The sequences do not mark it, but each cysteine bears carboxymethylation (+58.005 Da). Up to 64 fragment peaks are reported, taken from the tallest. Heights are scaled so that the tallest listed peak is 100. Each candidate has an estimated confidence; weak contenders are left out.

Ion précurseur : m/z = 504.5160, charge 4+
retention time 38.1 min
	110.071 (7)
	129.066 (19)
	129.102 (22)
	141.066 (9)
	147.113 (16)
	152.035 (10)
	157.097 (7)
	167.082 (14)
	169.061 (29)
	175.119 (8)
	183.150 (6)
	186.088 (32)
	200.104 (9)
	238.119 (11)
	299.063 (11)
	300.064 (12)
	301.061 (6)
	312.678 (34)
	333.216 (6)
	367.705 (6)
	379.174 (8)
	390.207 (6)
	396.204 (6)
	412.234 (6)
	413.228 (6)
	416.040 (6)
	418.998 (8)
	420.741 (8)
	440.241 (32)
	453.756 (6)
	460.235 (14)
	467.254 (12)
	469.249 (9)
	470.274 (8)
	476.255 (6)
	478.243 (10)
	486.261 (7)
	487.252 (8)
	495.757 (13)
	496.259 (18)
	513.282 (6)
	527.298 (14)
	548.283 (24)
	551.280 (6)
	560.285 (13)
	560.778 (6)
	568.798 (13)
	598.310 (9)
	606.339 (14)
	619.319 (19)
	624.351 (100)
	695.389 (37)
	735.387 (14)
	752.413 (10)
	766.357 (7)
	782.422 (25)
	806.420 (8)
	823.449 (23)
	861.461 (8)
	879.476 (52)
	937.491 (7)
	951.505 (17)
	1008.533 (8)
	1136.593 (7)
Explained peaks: 147.113 is y1 +K, 333.216 is y3 +SV, 470.274 is y4 +H, 527.298 is y5 +G, 624.351 is y6 +P, 312.678 is y6++, 695.389 is y7 +A, 782.422 is y8 +S, 879.476 is y9 +P, 440.241 is y9++, 186.088 is b2 +GQ, 598.310 is b5 +QQR, 937.491 is b8 +PLE, 469.249 is b8++, 1008.533 is b9 +A, 1136.593 is b10 +Q, 568.798 is b10++, 129.102 is y1-H2O, 606.339 is y6-H2O, 861.461 is y9-H2O, 169.061 is b2-NH3, 495.757 is b9-H2O++, 496.259 is b9-NH3++, 560.285 is b10-NH3++, 200.104 is int AQ, 379.174 is int PGHS, 413.228 is int QQR, 478.243 is int PGHSV, 110.071 is imm(H)
Call: GQQQRPLEAQPSAPGHSVK (confident)
Modified residues: none | Formula: C85H139N29O28 | Theoretical neutral mass: 2014.0344 Da | Bonds covered: 12 of 18 | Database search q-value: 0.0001 | Species: Homo sapiens | Residues whose order the peaks leave open: G1-Q2, Q3-R5, P6-E8, S17-V18

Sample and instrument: The specimen is from Homo sapiens. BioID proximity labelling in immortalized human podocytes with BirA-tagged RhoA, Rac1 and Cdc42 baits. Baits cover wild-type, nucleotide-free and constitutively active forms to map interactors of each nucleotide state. Sample details: material: immortalized podocytes, streptavidin pulldown; treatment: BioID bait Cdc42; genotype: wild type. For digestion, trypsin was used. The measurements were made on Orbitrap Fusion.